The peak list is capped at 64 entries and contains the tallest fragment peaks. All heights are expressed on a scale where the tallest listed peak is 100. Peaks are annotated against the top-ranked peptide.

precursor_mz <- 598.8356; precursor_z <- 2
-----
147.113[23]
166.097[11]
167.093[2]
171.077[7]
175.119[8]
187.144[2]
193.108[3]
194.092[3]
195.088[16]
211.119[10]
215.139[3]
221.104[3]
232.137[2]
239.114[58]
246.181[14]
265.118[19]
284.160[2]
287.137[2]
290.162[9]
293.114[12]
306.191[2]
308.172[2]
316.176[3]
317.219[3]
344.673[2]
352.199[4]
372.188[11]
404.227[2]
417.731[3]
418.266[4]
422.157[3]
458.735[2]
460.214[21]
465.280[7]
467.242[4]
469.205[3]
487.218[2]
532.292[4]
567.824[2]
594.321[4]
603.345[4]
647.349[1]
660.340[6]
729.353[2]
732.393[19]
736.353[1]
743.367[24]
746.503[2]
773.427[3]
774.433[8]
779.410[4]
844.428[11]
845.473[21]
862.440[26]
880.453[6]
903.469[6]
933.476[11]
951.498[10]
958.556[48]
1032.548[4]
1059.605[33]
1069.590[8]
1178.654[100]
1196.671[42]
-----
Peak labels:
- 147.113: y1 +K
- 246.181: y2 +V
- 317.219: y3 +A
- 418.266: y4 +T
- 603.345: y6 +AN
- 732.393: y7 +E
- 845.473: y8 +I
- 958.556: y9 +L
- 1059.605: y10 +T
- 239.114: b2 +HT
- 352.199: b3 +L
- 465.280: b4 +I
- 594.321: b5 +E
- 779.410: b7 +AN
- 880.453: b8 +T
- 951.498: b9 +A
- 221.104: b2-H2O
- 647.349: b6-H2O
- 862.440: b8-H2O
- 933.476: b9-H2O
- 467.242: b9-H2O 2+
- 1032.548: b10-H2O
- 211.119: a2
- 1196.671: prec
- 187.144: internal TL-CO
- 215.139: internal TL
- 287.137: internal ANT
Leading candidate: HTLIEANTAVK
Estimated confidence: 99%
Share of listed intensity explained: 53% | Cleavages seen: 9 of 10 | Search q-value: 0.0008 | Precursor neutral mass: 1195.657 Da | Termini: one end was not made by the enzyme

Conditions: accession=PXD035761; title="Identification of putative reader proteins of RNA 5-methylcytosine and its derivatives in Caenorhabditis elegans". The specimen is from Caenorhabditis elegans. The sample: material: whole worm lysate, RNA bait pulldown; time: gravid adult; medium: NGM plates with E. coli HB101. The sample was digested using trypsin. The instrument used was Q Exactive. Fragments with a clear isotope pattern were recalculated as singly charged ions.